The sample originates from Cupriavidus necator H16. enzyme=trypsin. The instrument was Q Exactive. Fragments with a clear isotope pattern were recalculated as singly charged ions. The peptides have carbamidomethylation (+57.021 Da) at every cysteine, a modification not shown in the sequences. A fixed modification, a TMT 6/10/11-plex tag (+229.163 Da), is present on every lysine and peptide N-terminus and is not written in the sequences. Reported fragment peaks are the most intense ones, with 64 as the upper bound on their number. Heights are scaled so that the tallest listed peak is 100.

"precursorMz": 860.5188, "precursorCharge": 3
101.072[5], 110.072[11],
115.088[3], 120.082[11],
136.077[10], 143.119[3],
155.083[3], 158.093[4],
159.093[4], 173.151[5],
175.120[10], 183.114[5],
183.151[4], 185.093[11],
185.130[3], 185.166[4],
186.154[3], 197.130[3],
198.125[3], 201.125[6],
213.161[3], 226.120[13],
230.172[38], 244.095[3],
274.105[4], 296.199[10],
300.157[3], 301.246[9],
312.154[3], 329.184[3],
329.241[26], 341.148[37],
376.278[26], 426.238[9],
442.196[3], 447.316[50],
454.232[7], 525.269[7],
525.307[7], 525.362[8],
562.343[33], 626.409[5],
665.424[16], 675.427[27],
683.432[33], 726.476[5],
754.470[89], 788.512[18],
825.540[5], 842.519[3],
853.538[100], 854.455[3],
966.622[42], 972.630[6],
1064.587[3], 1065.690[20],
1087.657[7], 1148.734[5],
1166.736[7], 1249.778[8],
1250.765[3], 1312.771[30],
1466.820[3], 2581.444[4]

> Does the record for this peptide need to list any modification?
Negative.

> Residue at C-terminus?
K (lysine).

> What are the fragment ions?
376.278 y1 +K
447.316 y2 +A
562.343 y3 +D
675.427 y4 +L
788.512 y5 +L
972.630 y7 +IA
1087.657 y8 +D
1312.771 y10 +PQ
329.241 b1 +V
525.362 b3 +PV
626.409 b4 +T
683.432 b5 +G
754.470 b6 +A
853.538 b7 +V
966.622 b8 +I
1065.690 b9 +V
1166.736 b10 +T
842.519 y6-NH3
665.424 b5-H2O
1148.734 b10-H2O
1249.778 b11-H2O
301.246 a1
726.476 a6
825.540 a7
183.114 int. VT-H2O
185.130 int. IA
185.166 int. VI-CO
197.130 int. PV
198.125 int. PQ-CO
201.125 int. VT
213.161 int. VI
226.120 int. PQ
244.095 int. QD
300.157 int. TTP
329.184 int. VTGA
341.148 int. PQD
426.238 int. PVTGA
442.196 int. TPQD
454.232 int. PQDI
525.269 int. PQDIA
525.307 int. PVTGAV
101.072 immonium Q
230.172 cleaved tag

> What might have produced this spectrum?
VPVTGAVIVTTPQDIALLDAK 99%

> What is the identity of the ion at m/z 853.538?
The identity of the m/z 853.538 peak is b7: the first 7 residues (VPVTGAV), charge 1+.

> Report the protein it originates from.
Iron-sulfur cluster carrier protein (mrp, Q0K7K2), residues 228 to 248.